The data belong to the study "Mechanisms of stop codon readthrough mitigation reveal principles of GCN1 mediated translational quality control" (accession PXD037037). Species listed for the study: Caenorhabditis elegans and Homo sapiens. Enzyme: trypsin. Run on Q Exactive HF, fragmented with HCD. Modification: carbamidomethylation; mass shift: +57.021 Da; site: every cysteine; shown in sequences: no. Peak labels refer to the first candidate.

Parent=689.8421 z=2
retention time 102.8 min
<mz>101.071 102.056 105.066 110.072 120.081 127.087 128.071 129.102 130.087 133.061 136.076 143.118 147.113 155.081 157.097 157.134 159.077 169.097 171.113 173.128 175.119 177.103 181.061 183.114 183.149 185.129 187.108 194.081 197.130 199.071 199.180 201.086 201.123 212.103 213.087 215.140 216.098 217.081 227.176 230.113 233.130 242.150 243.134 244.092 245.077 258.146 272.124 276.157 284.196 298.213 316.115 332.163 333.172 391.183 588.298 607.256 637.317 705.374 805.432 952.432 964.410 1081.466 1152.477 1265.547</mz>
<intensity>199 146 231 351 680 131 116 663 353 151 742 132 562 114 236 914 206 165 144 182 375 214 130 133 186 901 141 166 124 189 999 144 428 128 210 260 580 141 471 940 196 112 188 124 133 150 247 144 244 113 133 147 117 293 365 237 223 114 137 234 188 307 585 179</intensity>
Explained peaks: 147.11 y1 +K | 276.16 y2 +E | 391.18 y3 +D | 637.32 y5 +FV | 952.43 y8 +DAE | 1081.47 y9 +E | 185.13 b2 +IA | 298.21 b3 +I | 129.10 y1-H2O | 130.09 y1-NH3 | 258.15 y2-H2O | 157.13 a2 | 316.12 internal EDA | 102.06 immonium E | 120.08 immonium F
Candidate: IAIEDAEFVDEK (firm, 99%)
Modified residues: none
Elemental formula: C61H95N13O23
Calculated mass: 1377.6664 Da
Error: +2.4 ppm
Matched intensity: 32%
Protein match: PHD-type domain-containing protein (CELE_F53H1.4, O45075)
Position in protein: 137-148
Taxon: Caenorhabditis elegans